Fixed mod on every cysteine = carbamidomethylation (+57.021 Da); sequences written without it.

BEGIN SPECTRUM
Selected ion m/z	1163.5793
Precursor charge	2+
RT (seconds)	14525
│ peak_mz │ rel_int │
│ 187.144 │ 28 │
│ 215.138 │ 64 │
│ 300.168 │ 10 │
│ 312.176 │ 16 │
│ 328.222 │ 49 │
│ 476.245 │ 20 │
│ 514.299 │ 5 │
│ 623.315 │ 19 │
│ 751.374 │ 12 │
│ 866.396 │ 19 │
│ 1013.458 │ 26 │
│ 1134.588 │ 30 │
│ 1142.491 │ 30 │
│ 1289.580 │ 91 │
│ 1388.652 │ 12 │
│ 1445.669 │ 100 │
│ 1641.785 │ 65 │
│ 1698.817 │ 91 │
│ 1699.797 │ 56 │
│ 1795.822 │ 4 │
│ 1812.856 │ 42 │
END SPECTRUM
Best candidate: TILWNGPVGVFEFDQFGNGTK
Match probability: 99%
Formula: C109H156N26O31
Precursor error: +0.5 ppm
Explained intensity: 87%
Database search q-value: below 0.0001
Protein's organism: Pseudomonas putida
Measured neutral mass: 2325.144 Da
Residues whose order the peaks leave open: T1-I2, P7-V8, G17-K21
Explained peaks: 187.144 a2+; 215.138 b2+; 300.168 internal LW; 328.222 b3+; 476.245 y5+; 514.299 b4+; 623.315 y6+; 751.374 y7+; 866.396 y8+; 1013.458 y9+; 1142.491 y10+; 1289.580 y11+; 1388.652 y12+; 1445.669 y13+; 1641.785 y15+; 1698.817 y16+; 1795.822 y17-NH3+; 1812.856 y17+

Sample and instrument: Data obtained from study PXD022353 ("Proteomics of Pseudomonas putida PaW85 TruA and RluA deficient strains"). In terms of species, the sample is from Pseudomonas putida KT2440. Conditions of this sample: strain: PaW85 (KT2440 isogenic); material: whole cells; genotype: rluA deletion; medium: M9 glucose + casamino acids; time: mid-log phase. The proteins had been digested by trypsin. The instrument was LTQ Orbitrap XL.